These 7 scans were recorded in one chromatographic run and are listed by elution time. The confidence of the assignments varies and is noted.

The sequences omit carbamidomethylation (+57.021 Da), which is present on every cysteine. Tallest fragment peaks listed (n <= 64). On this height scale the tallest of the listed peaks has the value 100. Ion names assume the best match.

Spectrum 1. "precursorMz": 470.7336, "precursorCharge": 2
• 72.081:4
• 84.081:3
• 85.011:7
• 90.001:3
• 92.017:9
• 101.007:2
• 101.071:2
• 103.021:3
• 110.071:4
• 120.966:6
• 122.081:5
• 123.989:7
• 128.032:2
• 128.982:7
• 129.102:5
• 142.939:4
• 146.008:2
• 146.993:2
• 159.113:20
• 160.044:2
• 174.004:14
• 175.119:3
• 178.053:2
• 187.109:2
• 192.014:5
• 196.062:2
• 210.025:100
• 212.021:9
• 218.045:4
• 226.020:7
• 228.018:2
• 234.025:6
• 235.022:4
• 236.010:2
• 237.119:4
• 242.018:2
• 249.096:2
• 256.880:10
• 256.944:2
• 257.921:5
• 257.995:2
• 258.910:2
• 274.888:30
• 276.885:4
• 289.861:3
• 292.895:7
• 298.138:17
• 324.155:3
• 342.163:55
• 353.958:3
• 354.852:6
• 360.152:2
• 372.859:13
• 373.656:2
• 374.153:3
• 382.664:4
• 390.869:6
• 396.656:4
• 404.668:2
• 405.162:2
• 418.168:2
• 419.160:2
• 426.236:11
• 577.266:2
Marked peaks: -
Candidates: unassigned

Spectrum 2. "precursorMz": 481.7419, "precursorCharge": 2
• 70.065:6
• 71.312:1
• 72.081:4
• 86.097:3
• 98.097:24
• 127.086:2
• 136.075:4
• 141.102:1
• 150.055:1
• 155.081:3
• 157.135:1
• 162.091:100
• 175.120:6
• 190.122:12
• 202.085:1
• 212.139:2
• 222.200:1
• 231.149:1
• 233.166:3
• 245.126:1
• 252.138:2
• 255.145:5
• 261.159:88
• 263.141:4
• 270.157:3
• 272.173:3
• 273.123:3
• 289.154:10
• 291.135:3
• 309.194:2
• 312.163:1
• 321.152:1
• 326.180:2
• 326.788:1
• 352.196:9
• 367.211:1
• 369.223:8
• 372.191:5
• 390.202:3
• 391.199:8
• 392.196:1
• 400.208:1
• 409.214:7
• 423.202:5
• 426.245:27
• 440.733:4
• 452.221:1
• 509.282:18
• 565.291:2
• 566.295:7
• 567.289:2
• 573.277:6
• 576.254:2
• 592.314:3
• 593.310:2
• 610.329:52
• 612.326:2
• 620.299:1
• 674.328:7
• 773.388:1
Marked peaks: -
Candidates: unknown

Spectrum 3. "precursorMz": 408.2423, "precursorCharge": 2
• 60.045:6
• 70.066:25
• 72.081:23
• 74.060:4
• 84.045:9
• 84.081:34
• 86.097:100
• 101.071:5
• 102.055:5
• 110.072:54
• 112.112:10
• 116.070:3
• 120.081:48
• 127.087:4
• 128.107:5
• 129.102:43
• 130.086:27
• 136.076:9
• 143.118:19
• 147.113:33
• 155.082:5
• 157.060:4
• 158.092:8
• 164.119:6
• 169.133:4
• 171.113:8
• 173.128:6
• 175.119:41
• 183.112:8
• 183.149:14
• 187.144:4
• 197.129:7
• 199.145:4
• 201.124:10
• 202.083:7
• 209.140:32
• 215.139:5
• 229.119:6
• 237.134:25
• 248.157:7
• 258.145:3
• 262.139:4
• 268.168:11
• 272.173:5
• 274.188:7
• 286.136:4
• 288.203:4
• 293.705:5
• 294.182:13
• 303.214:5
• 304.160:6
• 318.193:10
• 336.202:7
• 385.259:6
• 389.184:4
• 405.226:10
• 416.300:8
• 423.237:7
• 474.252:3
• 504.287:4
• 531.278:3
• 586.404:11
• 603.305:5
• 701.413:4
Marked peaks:
147.113 y1 +K
294.182 y2 +F
237.134 b2 +HV
336.202 b3 +V
423.237 b4 +S
129.102 y1-H2O
130.086 y1-NH3
318.193 b3-H2O
405.226 b4-H2O
504.287 b5-H2O
209.140 a2
60.045 Imm-S
72.081 Imm-V
84.081 Imm-K-NH3
110.072 Imm-H
120.081 Imm-F
Candidates:
- HVVSVFK: 0.99
Chemical formula: C39H62N10O9; Precursor error: -0.1 ppm; Share of listed intensity explained: 45%

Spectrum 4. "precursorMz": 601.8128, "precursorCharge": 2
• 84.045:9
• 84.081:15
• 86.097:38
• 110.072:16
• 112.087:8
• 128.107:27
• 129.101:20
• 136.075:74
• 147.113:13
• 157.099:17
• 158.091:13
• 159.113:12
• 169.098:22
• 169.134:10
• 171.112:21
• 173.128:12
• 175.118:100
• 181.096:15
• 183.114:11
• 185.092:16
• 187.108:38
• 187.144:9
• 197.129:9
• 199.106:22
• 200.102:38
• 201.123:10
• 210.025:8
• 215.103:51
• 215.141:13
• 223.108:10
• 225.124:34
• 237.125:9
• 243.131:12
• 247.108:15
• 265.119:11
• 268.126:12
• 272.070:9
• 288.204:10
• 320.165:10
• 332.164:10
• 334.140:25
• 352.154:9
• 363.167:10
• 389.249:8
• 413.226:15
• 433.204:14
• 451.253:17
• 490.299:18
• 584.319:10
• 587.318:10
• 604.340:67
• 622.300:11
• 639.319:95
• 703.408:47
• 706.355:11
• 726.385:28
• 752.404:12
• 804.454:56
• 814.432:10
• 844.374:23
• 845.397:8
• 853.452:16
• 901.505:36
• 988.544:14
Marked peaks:
175.118 y1 +R
413.226 y3 +TH
639.319 y5 +PE
320.165 y5^2
752.404 y6 +I
853.452 y7 +T
187.108 b2 +VS
158.091 y1-NH3
622.300 y5-NH3
169.098 b2-H2O
332.164 b3-H2O
433.204 b4-H2O
159.113 a2
334.140 int. SYT-H2O
352.154 int. SYT
84.045 Imm-E-H2O
86.097 Imm-L/I
110.072 Imm-H
112.087 Imm-R-NH3
136.075 Imm-Y
Candidates:
- VSYTIPETHR: 0.99
Chemical formula: C53H83N15O17; Precursor error: +1.6 ppm; Share of listed intensity explained: 40%; Protein match: Membrane-associated phosphatidylinositol transfer protein 2 (Pitpnm2, Q6ZPQ6); Position in protein: 1052-1061; Taxon: Mus musculus

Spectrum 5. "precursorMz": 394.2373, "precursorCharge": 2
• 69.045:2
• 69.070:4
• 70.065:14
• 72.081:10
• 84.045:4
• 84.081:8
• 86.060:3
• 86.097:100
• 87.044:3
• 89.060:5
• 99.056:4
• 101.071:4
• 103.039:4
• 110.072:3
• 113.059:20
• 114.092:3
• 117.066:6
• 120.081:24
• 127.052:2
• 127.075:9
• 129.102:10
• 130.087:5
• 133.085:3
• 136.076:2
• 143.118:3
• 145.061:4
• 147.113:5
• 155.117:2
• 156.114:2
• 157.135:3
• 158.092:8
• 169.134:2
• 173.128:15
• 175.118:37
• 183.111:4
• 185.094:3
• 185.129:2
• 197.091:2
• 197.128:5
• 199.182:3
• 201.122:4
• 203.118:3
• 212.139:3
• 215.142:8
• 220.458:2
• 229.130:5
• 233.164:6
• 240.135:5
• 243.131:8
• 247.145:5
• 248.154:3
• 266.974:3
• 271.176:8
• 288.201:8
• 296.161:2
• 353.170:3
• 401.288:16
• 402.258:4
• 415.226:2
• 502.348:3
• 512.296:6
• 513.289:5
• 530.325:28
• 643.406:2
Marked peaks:
175.118 y1 +R
288.201 y2 +L
401.288 y3 +I
530.325 y4 +E
643.406 y5 +I
145.061 b2 +GS
158.092 y1-NH3
271.176 y2-NH3
513.289 y4-NH3
127.052 b2-H2O
240.135 b3-H2O
117.066 a2
173.128 int. SI-CO
183.111 int. SI-H2O
201.122 int. SI
215.142 int. IE-CO
243.131 int. IE
84.045 Imm-E-H2O
86.097 Imm-L/I
Candidates:
- GSIEILR: 0.90
Chemical formula: C34H62N10O11; Precursor error: +0.1 ppm; Share of listed intensity explained: 55%

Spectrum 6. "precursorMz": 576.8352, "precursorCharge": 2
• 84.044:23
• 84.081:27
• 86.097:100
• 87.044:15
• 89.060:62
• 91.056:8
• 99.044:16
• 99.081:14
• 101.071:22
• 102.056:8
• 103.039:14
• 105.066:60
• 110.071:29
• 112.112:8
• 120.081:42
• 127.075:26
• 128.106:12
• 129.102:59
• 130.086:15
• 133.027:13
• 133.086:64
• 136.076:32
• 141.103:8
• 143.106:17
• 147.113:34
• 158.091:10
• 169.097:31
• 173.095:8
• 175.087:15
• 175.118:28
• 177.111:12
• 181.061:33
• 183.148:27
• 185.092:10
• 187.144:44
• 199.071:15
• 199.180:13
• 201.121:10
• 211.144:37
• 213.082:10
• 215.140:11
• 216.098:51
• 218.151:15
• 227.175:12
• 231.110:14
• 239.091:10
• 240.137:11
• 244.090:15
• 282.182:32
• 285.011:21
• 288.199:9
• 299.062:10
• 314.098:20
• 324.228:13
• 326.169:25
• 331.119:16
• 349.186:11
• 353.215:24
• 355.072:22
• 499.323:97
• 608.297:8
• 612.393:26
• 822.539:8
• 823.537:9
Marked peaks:
147.113 y1 +K
218.151 y2 +A
499.323 y5 +PAL
612.393 y6 +I
822.539 y8 +PI
216.098 b2 +SQ
331.119 b3 +D
129.102 y1-H2O
130.086 y1-NH3
201.121 y2-NH3
199.071 b2-NH3
314.098 b3-NH3
282.182 int. IPA
324.228 int. PII
326.169 int. DPI
353.215 int. PALA
84.044 Imm-Q-NH3
84.081 Imm-K-NH3
86.097 Imm-L/I
101.071 Imm-Q
823.537 y8 iso1
Candidates:
- SQDPIIPALAK: 0.90
Chemical formula: C52H89N13O16; Precursor error: +0.7 ppm; Share of listed intensity explained: 42%; Protein match: Microtubule-associated protein 6 (Map6, Q7TSJ2); Position in protein: 808-818; Taxon: Mus musculus

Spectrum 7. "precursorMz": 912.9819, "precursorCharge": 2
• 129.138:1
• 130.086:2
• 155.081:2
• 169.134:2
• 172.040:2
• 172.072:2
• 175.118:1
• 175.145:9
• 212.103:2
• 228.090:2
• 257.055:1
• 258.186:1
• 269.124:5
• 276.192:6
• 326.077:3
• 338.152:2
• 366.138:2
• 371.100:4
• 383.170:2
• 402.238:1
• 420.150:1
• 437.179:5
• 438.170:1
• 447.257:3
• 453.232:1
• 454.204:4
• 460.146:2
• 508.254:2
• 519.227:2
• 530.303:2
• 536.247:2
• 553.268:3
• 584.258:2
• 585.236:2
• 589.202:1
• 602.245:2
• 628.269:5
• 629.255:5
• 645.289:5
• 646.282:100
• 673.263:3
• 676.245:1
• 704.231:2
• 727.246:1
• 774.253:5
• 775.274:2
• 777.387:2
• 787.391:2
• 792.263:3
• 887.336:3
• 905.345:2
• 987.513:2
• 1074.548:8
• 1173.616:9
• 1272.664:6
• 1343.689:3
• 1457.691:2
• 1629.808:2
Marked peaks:
175.118 y1 +R
402.238 y3 +LN
530.303 y4 +Q
787.391 y6 +QE
987.513 y8 +SL
1074.548 y9 +S
1173.616 y10 +V
1272.664 y11 +V
1343.689 y12 +A
553.268 b6
777.387 y14-H2O^2
536.247 b6-NH3
169.134 a2
Candidates:
- VPGNNAVVSSLQEQLNR: 0.99
Chemical formula: C76H129N25O27; Precursor error: +0.1 ppm; Share of listed intensity explained: 17%; Protein match: Rho GTPase-activating protein 23 (Arhgap23, Q69ZH9); Position in protein: 939-955; Taxon: Mus musculus

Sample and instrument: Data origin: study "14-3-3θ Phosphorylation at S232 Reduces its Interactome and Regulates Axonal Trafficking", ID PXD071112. This one is from Mus musculus. Sample conditions: material: cerebral cortex; genotype: 14-3-3θ S232A knock-in; sex: male; time: 3 months of age; extract: anti-14-3-3θ immunoprecipitation. Peptides were generated by digestion with trypsin. Spectra were acquired by HCD fragmentation; the instrument was LTQ Orbitrap Velos.